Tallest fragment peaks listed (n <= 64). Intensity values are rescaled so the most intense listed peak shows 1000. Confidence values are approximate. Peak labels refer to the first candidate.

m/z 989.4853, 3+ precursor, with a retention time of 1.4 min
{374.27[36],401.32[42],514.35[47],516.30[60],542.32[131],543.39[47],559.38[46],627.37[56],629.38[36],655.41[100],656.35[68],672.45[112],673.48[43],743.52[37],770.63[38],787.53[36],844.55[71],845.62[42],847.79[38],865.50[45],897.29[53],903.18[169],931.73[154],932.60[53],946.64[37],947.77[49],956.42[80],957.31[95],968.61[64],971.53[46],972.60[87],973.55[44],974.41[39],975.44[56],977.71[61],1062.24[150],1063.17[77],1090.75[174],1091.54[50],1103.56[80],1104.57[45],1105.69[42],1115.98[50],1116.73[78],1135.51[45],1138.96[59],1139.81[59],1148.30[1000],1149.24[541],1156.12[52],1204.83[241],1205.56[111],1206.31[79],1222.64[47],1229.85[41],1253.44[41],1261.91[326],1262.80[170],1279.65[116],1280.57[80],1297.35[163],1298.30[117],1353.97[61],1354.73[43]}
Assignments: 516.30 -> y4, 629.38 -> y5, 743.52 -> y6, 975.44 -> y8, 1135.51 -> y9, 1222.64 -> y10, 1279.65 -> y11, 542.32 -> b10²⁺, 787.53 -> b14²⁺, 1205.56 -> y10-NH3, 655.41 -> b12-H2O²⁺, 1280.57 -> y11+i
First choice: LLSDVQGEKIDEVFIGSC[+57.0215]MTNIGHFR selected as M+1
ID confidence: 65%
Could also be: LLSDVEGEKIDEVFIGSC[+57.0215]MTNIGHFR [25%]
Neutral mass: 2965.434 Da (M+1 peak)

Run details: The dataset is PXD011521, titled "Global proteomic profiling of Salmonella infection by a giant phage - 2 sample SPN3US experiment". The study profiles the proteome of Salmonella enterica serovar Typhimurium cells infected with the giant phage SPN3US. It compares them with an uninfected culture at 20 minutes post infection. Each sample's gel lane was cut into six slices that were analysed separately. The proteins were cleaved with trypsin. The measurements were made on LTQ Orbitrap Velos. Low-resolution MS/MS; allow 0.5 m/z on fragment masses.